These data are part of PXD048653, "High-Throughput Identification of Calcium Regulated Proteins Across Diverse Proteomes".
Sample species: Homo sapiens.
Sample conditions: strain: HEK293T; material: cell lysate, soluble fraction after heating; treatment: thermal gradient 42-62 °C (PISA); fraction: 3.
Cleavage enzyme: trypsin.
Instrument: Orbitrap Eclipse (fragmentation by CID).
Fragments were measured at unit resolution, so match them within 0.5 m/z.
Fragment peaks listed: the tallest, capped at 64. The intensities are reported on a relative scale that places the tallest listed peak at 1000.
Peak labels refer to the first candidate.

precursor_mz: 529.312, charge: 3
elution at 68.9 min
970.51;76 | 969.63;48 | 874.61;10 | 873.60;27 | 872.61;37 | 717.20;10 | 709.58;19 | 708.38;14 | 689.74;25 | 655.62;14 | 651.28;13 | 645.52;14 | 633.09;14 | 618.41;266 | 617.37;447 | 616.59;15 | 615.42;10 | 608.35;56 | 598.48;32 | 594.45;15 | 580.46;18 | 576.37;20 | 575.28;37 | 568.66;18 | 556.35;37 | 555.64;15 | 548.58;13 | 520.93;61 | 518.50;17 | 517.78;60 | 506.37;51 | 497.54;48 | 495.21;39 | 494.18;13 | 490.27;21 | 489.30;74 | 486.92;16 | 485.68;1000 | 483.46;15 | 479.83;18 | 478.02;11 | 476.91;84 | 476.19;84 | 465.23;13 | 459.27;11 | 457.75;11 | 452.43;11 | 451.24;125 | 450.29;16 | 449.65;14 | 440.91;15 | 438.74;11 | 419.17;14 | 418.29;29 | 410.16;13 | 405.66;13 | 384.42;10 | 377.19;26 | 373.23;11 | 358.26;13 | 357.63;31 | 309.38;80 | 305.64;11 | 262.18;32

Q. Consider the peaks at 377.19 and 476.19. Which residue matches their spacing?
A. Difference 99.00, in line with valine (V) (residue mass 99.07).

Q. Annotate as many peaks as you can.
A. 262.18 = y(2), 377.19 = y(3), 418.29 = b(1), 476.19 = y(4), 476.91 = y(9)-NH3^2, 485.68 = y(9)^2, 489.30 = b(2), 490.27 = b(2) M+1, 506.37 = b(7)^2, 575.28 = y(5), 617.37 = b(3), 872.61 = y(8), 969.63 = y(9)

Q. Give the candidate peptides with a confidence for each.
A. [+304.2071]-LAQPPSLVVDSR
Reliability: secure

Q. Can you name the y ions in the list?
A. y2, y3, y4, y5, y8 and y9.

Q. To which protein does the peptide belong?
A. E3 ubiquitin-protein ligase RNF31 (RNF31, Q96EP0), residues 378 to 389.

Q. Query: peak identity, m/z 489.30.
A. Peak m/z 489.30 -> b(2): the first 2 residues (LA), charge 1+.